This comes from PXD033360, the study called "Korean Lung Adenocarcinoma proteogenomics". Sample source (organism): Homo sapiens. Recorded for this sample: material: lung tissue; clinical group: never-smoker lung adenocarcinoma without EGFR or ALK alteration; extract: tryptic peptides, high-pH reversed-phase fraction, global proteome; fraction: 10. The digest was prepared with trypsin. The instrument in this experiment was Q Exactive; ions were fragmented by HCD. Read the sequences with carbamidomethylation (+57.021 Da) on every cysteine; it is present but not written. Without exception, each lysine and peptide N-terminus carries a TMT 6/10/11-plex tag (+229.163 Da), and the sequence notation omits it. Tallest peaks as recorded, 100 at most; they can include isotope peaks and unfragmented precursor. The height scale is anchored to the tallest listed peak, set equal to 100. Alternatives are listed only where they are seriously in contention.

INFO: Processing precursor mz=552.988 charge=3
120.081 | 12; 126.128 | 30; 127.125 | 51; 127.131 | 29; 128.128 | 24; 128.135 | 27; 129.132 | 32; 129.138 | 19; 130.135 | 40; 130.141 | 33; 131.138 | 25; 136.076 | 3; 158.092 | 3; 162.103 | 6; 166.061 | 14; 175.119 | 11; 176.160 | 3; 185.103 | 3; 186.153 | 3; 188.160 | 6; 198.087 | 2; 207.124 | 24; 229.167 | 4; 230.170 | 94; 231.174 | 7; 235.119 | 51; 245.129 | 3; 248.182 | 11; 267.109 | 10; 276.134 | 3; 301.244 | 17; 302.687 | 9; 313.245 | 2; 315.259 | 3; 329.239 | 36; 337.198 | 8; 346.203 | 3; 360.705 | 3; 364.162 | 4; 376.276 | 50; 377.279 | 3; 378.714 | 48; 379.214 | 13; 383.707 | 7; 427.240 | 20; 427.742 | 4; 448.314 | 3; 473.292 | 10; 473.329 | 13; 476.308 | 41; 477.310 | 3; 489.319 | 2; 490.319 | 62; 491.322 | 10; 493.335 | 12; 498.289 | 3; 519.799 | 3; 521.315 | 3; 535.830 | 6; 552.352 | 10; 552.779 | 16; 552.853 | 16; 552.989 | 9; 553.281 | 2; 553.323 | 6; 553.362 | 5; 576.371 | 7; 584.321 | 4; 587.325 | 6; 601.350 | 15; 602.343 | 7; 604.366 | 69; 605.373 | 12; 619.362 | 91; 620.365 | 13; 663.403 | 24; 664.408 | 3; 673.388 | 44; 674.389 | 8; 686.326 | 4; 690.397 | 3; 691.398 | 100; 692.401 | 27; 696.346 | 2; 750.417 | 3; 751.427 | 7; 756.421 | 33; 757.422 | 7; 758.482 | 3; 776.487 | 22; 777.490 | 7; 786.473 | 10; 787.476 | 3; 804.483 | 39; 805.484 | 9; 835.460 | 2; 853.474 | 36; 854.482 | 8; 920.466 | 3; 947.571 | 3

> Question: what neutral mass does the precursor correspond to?
It is 1655.942 Da, since (m/z − 1.00728) × 3 gives that value.

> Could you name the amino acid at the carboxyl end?
K, lysine.

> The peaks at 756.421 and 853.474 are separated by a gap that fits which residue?
Between the peaks lies a gap of 97.053, matching proline (P), for which the residue mass is 97.053.

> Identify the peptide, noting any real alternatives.
1) VFQSLPHENK | 99%

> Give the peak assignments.
120.081 = imm. F, 126.128 = tag reporter, 127.125 = tag reporter, 127.131 = tag reporter, 128.128 = tag reporter, 128.135 = tag reporter, 129.132 = tag reporter, 129.138 = tag reporter, 130.135 = tag reporter, 130.141 = tag reporter, 131.138 = tag reporter, 207.124 = PH-CO internal, 230.170 = intact tag, 231.174 = intact tag iso1, 235.119 = PH internal, 267.109 = HE internal, 276.134 = FQ internal, 301.244 = a1, 329.239 = b1, 364.162 = PHE internal, 376.276 = y1, 377.279 = y1 iso1, 378.714 = y4 2+, 379.214 = y4 2+ iso1, 427.240 = y5 2+, 427.742 = y5 2+ iso1, 448.314 = a2, 473.292 = y2-NH3, 476.308 = b2, 477.310 = b2 iso1, 490.319 = y2, 491.322 = y2 iso1, 519.799 = b7 2+, 552.989 = precursor 3+, 553.323 = precursor 3+ iso1, 576.371 = a3, 584.321 = b8 2+, 601.350 = y3-H2O, 604.366 = b3, 605.373 = b3 iso1, 619.362 = y3, 620.365 = y3 iso1, 663.403 = a4, 664.408 = a4 iso1, 673.388 = b4-H2O, 674.389 = b4-H2O iso1, 691.398 = b4, 692.401 = b4 iso1, 756.421 = y4, 757.422 = y4 iso1, 776.487 = a5, 777.490 = a5 iso1, 786.473 = b5-H2O, 787.476 = b5-H2O iso1, 804.483 = b5, 805.484 = b5 iso1, 835.460 = y5-H2O, 853.474 = y5, 854.482 = y5 iso1

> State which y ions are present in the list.
y1, y2, y3, y4 and y5.